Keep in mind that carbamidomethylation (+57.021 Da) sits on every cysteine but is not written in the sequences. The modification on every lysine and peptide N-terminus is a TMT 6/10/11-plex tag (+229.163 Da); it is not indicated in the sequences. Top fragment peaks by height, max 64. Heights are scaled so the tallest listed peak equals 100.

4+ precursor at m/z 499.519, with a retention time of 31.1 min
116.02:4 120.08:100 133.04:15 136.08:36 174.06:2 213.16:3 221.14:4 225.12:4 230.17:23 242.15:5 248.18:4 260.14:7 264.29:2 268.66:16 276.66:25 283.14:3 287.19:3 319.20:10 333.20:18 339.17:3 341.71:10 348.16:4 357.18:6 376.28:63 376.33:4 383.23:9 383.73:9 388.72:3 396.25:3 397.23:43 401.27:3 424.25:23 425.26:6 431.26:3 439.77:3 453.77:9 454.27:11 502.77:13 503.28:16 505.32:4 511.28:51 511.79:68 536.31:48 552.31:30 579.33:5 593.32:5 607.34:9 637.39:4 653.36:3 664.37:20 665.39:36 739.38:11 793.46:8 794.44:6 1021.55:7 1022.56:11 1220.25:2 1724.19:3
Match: GHQLQLDYFGACK
P(correct): 0.99
Alternatives: none
PTMs: only the fixed ones | Molecular formula: C84[13C]8H141N21[15N]2O24S | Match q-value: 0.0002 | Source protein: SPARC-like protein 1 (SPARCL1, Q14515) | Species: Homo sapiens | Neutral mass: 1994.047 Da | Residues the ladder does not order: Y8-F9
Peak labels:
ion	m/z
y1+	376.28
y2+	536.31
y2++	268.66
y3+	607.34
y4+	664.37
b1+	287.19
b2+	424.25
b3+	552.31
b3++	276.66
b4+	665.39
b4++	333.20
b5+	793.46
b5++	397.23
b6++	453.77
b7+	1021.55
b7++	511.28
y2-NH3++	260.14
b5-NH3++	388.72
b7-NH3++	502.77
a2+	396.25
int. QL	242.15
int. QLD	357.18
Imm-F	120.08
Imm-C(cam)	133.04
Imm-Y	136.08
tag ion	230.17
b7-NH3++ iso1	503.28

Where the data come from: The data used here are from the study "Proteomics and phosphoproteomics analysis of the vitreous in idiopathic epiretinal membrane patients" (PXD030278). The sample was obtained from Homo sapiens. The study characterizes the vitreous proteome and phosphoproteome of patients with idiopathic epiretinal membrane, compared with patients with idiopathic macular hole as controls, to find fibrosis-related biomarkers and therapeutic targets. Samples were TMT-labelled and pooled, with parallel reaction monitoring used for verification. Protease for the digest: trypsin. Instrument and fragmentation method: Orbitrap Exploris 480, HCD.